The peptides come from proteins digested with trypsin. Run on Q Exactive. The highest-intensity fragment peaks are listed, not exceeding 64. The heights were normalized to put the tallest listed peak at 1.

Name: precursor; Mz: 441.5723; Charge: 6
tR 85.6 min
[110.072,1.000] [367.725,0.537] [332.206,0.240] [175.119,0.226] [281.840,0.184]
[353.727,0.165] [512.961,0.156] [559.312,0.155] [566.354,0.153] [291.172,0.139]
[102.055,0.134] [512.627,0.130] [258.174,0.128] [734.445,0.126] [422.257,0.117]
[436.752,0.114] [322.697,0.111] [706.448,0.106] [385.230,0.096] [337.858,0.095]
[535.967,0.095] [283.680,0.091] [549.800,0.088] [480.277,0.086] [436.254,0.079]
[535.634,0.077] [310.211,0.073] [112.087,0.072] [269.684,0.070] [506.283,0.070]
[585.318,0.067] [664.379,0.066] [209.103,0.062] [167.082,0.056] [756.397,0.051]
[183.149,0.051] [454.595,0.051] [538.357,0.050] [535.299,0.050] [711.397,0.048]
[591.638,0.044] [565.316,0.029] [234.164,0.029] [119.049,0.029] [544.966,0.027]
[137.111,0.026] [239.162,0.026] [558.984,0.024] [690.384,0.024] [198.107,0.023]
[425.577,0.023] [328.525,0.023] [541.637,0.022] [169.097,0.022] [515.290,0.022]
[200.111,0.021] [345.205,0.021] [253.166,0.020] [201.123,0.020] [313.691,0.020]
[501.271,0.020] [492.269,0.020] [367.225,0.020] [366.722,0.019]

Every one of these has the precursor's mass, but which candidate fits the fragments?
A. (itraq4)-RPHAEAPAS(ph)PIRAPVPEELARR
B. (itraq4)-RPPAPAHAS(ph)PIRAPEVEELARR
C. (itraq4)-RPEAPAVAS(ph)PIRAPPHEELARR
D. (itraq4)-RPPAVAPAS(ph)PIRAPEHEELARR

B, sequence (itraq4)-RPPAPAHAS(ph)PIRAPEVEELARR.

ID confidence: 99%
Ion assignments: H immonium at 110.072, b6 2+ at 367.725, b5 2+ at 332.206, y1 at 175.119, y13 3+ iso1 at 512.961, b4 at 566.354, b7 3+ at 291.172, E immonium at 102.055, y13 3+ at 512.627, y4 2+ at 258.174, b6 at 734.445, y7 2+ at 436.752, y5 2+ at 322.697, a6 at 706.448, y3-NH3 at 385.230, b4 2+ at 283.680, y9 2+ at 549.800, y12 3+ at 480.277, b7 2+ at 436.254, R-NH3 immonium at 112.087, b9-H3PO4 2+ at 506.283, y10 2+ at 585.318, PIRAPE internal at 664.379, AH internal at 209.103, y6-NH3 at 756.397, a4 at 538.357, y12-NH3 2+ at 711.397, b15 3+ at 591.638, PA internal at 169.097, y5-H2O 2+ at 313.691, y8 2+ at 501.271, y8-H2O 2+ at 492.269